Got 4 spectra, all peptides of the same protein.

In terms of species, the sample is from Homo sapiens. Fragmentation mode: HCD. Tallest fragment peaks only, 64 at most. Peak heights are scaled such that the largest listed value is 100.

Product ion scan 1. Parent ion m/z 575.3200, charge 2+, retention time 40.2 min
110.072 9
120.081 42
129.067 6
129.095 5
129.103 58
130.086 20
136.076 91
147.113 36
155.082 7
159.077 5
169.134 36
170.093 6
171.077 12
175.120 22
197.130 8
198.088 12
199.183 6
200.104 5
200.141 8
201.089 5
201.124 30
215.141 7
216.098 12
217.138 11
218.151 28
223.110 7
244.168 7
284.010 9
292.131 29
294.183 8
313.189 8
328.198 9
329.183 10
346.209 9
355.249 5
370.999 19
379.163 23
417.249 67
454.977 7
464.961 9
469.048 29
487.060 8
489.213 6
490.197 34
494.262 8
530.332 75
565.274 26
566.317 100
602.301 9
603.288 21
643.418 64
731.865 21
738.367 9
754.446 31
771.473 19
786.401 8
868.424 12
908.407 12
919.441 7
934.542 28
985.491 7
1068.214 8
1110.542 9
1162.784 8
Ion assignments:
y1-H2O 129.10
y1-NH3 130.09
imm Y 136.08
y1 147.11
b2-H2O 198.09
int. AQ 200.10
y2-H2O 200.14
y2-NH3 201.12
b2 216.10
y2 218.15
int. YQ 292.13
int. LAQ 313.19
y3-H2O 328.20
y3-NH3 329.18
y3 346.21
b3 379.16
y4 417.25
b4-H2O 489.21
b4-NH3 490.20
y5 530.33
p-H2O++ 566.32
b5-H2O 602.30
y6 643.42
y7-NH3 754.45
y7 771.47
y8 934.54
Peptide: QSYQLLAQAK (99%)

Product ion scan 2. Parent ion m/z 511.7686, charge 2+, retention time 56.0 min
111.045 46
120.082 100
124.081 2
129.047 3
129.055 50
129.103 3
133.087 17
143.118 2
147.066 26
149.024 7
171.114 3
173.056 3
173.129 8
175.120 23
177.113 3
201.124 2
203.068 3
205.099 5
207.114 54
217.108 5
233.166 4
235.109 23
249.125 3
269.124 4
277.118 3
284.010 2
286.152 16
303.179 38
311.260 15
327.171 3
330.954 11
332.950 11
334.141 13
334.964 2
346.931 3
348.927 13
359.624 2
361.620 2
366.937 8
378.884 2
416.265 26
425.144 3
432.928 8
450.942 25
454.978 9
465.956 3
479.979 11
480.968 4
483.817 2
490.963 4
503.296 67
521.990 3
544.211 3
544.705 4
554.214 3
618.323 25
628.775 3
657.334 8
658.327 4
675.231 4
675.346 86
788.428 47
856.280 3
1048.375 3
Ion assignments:
imm F 120.08
int. LG-CO 143.12
int. LG 171.11
int. GD 173.06
int. SL-CO 173.13
y1 175.12
int. SL 201.12
int. DS 203.07
a2 207.11
b2 235.11
y2-NH3 286.15
y2 303.18
y3 416.27
y4 503.30
y5 618.32
y6-H2O 657.33
y6 675.35
y7 788.43
Peptide: SFLGDSLQR (99%)

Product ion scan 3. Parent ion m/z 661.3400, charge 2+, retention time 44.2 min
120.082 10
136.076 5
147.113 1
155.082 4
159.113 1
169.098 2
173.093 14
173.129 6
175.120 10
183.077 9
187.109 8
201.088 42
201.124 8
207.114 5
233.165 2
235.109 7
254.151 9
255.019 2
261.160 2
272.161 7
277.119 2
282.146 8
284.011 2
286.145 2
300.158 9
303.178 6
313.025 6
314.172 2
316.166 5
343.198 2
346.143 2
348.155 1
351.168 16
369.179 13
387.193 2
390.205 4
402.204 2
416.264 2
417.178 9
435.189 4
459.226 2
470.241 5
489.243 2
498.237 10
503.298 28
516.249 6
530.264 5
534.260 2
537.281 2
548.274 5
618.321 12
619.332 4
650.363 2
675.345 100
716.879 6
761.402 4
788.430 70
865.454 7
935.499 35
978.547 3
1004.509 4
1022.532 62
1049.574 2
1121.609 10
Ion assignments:
imm F 120.08
int. VS-CO 159.11
int. VS-H2O 169.10
a2 173.09
int. SL-CO 173.13
y1 175.12
b2-H2O 183.08
int. VS 187.11
b2 201.09
int. SL 201.12
int. SF-CO 207.11
int. FL-CO 233.17
int. SF 235.11
int. FL 261.16
a3 272.16
b3-H2O 282.15
b3 300.16
y2 303.18
b4-H2O 369.18
b4 387.19
y3 416.26
y4 503.30
b5-H2O 516.25
b5 534.26
y5 618.32
y6 675.35
y7 788.43
y8 935.50
y9-H2O 1004.51
y9 1022.53
y10 1121.61
Peptide: EAVSFLGDSLQR (90%)

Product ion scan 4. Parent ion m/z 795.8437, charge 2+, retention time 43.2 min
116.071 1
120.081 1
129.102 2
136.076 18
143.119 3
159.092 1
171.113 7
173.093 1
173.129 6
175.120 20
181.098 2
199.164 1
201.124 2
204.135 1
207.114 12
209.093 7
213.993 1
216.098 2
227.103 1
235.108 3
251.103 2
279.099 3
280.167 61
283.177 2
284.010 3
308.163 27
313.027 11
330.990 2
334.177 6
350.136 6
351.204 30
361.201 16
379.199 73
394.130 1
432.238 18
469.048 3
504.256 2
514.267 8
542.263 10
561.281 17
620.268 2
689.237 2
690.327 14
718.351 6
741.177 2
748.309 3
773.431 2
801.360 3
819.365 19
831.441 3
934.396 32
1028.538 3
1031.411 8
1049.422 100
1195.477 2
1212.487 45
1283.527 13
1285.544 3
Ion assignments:
imm Y 136.08
int. VA-CO 143.12
imm W 159.09
int. VA 171.11
y1 175.12
a2 181.10
int. AY-CO 207.11
b2 209.09
int. AY 235.11
int. YD-CO 251.10
int. YD 279.10
a3 280.17
b3 308.16
int. VAY 334.18
int. AYD 350.14
a4 351.20
y2 361.20
b4 379.20
int. YDD 394.13
y3 432.24
a5 514.27
b5 542.26
y4 561.28
y5 690.33
y6-H2O 801.36
y6 819.37
y7 934.40
y8-H2O 1031.41
y8 1049.42
y9 1212.49
y10 1283.53
Peptide: (pyro)-QPVAYDDEEEAWR (99%)

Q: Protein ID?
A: Protein furry homolog-like (FRYL, O94915).